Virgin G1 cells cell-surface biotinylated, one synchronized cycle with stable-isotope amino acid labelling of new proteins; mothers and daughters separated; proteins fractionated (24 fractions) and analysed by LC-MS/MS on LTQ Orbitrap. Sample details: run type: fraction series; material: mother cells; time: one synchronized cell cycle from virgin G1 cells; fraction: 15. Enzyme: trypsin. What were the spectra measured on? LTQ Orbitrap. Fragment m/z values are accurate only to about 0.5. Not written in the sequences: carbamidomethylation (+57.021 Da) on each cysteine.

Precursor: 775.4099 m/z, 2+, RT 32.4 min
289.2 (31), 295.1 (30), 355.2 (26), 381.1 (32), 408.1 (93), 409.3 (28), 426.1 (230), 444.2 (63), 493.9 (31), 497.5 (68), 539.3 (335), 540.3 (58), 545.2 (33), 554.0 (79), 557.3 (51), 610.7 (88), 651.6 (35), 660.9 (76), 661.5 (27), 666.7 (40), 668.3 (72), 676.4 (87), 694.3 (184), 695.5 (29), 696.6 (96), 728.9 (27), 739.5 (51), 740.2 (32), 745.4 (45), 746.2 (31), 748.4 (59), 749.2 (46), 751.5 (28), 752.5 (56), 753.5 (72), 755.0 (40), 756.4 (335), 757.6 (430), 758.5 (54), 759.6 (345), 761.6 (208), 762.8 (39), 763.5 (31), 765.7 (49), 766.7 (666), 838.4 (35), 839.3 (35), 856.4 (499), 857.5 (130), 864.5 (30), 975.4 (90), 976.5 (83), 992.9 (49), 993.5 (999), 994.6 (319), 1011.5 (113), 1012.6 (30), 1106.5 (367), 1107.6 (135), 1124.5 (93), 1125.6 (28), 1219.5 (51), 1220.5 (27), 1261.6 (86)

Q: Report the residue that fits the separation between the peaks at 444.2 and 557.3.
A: A difference of 113.1 is observed; it matches leucine or isoleucine (L/I), residue mass 113.1.

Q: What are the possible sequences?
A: SAATLIHSTELHNR
Confidence: very high

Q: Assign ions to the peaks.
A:
289.2 → y2
408.1 → y3-H2O
409.3 → y3-H2O M+1
426.1 → y3
444.2 → b5
539.3 → y4
540.3 → y4 M+1
557.3 → b6
610.7 → y10^2+
660.9 → y11^2+
668.3 → y5
676.4 → b7-H2O
694.3 → b7
695.5 → b7 M+1
696.6 → y12^2+
763.5 → b8-H2O
766.7 → p-H2O^2+
838.4 → y7-H2O
839.3 → y7-NH3
856.4 → y7
857.5 → y7 M+1
864.5 → b9-H2O
975.4 → y8-H2O
993.5 → y8
994.6 → y8 M+1
1011.5 → b10
1012.6 → b10 M+1
1106.5 → y9
1107.6 → y9 M+1
1124.5 → b11
1125.6 → b11 M+1
1261.6 → b12